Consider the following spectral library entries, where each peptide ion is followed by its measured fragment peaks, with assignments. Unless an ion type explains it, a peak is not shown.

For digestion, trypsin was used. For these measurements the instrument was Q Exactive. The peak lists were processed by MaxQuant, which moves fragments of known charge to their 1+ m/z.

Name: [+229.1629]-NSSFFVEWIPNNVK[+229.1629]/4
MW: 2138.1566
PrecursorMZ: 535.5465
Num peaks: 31
120.081 100 imm. F
159.092 48 imm. W
212.103 20 internal PN
219.149 7 internal FV-CO
229.119 8 internal VE
230.170 29 tag ion
247.144 5 internal FV
288.134 7 internal EW-CO
298.119 7 internal EW-H2O
316.129 8 internal EW
326.146 14 internal PNN
344.213 9 b1
376.276 100 y1
415.198 5 internal VEW
431.246 11 b2
475.344 17 y2
490.283 9 a3
500.267 14 b3-H2O
518.278 42 b3
589.388 14 y3
637.351 22 a4
647.336 7 b4-H2O
665.346 59 b4
686.404 6 y4-NH3
703.430 10 y4
783.456 16 y5-NH3
784.420 12 a5
800.484 33 y5
812.415 37 b5
911.483 11 b6
1040.526 21 b7
Confidence: 99%